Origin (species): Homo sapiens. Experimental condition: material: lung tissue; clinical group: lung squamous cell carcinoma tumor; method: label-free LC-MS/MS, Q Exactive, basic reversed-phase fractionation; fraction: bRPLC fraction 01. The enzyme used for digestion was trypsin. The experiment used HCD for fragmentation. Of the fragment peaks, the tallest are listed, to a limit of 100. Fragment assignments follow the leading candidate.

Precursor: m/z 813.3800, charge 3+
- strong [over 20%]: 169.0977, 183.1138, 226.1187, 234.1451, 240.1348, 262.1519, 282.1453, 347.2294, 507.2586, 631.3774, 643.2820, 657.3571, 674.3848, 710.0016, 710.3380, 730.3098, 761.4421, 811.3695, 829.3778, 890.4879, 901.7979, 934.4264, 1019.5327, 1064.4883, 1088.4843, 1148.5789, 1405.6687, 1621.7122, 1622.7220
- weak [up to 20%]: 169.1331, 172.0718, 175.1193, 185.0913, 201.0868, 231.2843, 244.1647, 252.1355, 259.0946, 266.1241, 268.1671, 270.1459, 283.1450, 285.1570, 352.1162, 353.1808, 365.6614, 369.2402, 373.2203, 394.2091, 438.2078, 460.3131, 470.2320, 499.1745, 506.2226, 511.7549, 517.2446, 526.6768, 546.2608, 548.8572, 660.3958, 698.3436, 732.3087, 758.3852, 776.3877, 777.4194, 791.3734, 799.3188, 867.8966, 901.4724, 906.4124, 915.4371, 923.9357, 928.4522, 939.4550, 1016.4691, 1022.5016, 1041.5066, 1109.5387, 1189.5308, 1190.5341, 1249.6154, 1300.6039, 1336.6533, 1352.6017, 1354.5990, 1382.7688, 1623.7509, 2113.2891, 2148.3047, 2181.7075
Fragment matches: y1 (175.1193); y2 (262.1519); y4 (506.2226); y5 (643.2820); y6 (730.3098); y6++ (365.6614); y7 (829.3778); y8 (928.4522); y9 (1088.4843); y10 (1189.5308); y11 (1352.6017); y14++ (811.3695); y19++ (1064.4883); y19+++ (710.0016); b2 (240.1348); b12 (1249.6154); internal PAT-H2O (252.1355); internal PAT (270.1459); internal PPS (282.1453); internal APPS (353.1808); internal PQPA (394.2091); internal PPSPQ (507.2586); y19+++ iso1 (710.3380); y10 iso1 (1190.5341)
Possible peptides:
* [+43.0058]-VPAPPSPQPATYTC[+57.0215]VVSHEDSR, probability 0.90
Mods: carbamylation on the N-terminus and carbamidomethylation on C14
Molecular formula: C104H160N30O36S
Theoretical neutral mass: 2437.1332 Da
Precursor error: -6.2 ppm
Matched intensity: 43%
Bond coverage: 13 of 21
Observed mass: 2437.118 Da